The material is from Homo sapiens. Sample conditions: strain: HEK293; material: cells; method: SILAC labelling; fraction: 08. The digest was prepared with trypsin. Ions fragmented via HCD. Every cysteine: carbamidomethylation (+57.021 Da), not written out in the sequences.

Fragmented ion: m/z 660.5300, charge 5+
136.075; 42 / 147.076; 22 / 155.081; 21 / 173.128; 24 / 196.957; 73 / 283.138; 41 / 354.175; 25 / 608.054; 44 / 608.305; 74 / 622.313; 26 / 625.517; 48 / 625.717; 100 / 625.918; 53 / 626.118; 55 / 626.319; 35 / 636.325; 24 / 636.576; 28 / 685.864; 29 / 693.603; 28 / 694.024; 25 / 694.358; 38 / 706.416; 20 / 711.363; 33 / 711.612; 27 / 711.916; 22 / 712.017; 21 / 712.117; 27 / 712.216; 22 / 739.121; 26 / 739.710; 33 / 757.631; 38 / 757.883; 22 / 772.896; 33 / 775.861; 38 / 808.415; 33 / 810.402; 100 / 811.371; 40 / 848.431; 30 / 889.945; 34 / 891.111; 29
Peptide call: SSPGQAVELPDHNGLGYPARPSVHEHHRPR via the M+1 peak (toss-up) / SSPGQAVELPDHN[Deamidated]GLGYPARPSVHEHHRPR (long shot)
Neutral mass: 3297.614 Da (M+1 peak)
Peak assignments for the first candidate:
136.08 → immonium Y
147.08 → a(2)
283.14 → int(PGQ)
354.18 → int(PGQA)
625.52 → y(28) 5+
625.72 → y(28) 5+ M+1
625.92 → y(28) 5+ M+2
626.12 → y(28) 5+ M+3
626.32 → y(10) 2+
694.02 → y(18) 3+
694.36 → y(18) 3+ M+1
739.71 → y(19) 3+
810.40 → y(21) 3+
889.95 → y(15)-NH3 2+
891.11 → y(23) 3+